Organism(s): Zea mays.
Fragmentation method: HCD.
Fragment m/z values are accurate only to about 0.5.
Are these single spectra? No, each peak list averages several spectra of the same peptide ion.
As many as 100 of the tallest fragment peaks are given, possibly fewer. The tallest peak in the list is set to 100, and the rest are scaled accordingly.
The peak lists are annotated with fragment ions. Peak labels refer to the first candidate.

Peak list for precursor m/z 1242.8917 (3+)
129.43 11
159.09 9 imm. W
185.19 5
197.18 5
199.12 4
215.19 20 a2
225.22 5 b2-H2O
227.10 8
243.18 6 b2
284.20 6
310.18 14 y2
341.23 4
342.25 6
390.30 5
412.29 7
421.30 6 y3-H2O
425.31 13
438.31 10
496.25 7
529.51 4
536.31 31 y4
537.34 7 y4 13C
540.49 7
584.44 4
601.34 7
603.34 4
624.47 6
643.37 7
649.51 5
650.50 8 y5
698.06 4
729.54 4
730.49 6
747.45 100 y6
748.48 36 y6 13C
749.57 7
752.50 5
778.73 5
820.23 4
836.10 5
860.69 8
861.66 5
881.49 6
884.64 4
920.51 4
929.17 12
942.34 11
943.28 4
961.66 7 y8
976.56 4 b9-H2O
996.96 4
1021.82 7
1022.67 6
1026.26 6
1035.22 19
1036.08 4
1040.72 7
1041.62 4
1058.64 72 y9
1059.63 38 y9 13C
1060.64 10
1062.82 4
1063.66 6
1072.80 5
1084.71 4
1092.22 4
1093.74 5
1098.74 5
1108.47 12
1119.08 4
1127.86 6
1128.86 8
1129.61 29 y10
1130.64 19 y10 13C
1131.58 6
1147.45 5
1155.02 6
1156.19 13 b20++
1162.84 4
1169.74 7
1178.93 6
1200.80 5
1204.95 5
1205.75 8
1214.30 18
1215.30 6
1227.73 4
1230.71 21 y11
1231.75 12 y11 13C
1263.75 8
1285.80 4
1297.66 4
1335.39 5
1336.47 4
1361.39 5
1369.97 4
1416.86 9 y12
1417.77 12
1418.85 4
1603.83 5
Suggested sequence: EIPDPDAKKPEDWDDEEDGEWTAPTIPNPEYK
Chance of being right: 90%
Close rivals: none in contention
Modified residues: none; Chemical formula: C165H236N38O61; Matched intensity: 49%; Protein: Calreticulin (CRT, Q9SP22); Protein positions: 248-279; Protein's organism: Zea mays; Residues the ladder does not order: E1-I2, P3-E20, T25-I26, P29-E30, Y31-K32